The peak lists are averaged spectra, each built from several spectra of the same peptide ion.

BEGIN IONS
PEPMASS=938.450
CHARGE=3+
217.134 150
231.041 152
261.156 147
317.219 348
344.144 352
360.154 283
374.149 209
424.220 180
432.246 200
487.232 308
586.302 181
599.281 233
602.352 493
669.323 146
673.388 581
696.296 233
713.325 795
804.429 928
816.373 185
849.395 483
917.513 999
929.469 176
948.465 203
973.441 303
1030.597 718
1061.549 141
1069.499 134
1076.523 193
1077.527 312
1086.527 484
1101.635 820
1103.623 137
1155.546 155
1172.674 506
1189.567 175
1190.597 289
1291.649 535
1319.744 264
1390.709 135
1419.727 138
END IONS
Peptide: FPDPAANPYLC[+305.0682]FAALLMAGLDGIK
Confidence: firm
Lower-ranked matches: none in contention
Modifications: glutathionylation on C11 | Formula: C127H193N29O37S3 | Explained intensity: 63% | Cleavages seen: 15 of 23 | From protein: Glutamine synthetase (glnA, P0A9C5) | Order not fixed by the main ion series: F1-D3, P4-A6, P8-Y9, G19-L20, G22-K24
Ion assignments: 217.13 [a2]; 317.22 [y3]; 360.15 [b3]; 432.25 [y4]; 599.28 [b6]; 602.35 [y6]; 673.39 [y7]; 696.30 [b7-NH3]; 713.33 [b7]; 804.43 [y8]; 917.51 [y9]; 973.44 [b9]; 1030.60 [y10]; 1069.50 [b10-NH3]; 1086.53 [b10]; 1101.64 [y11]; 1172.67 [y12]; 1319.74 [y13]

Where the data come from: This sample is of Escherichia coli origin. Precursor fragmentation: HCD.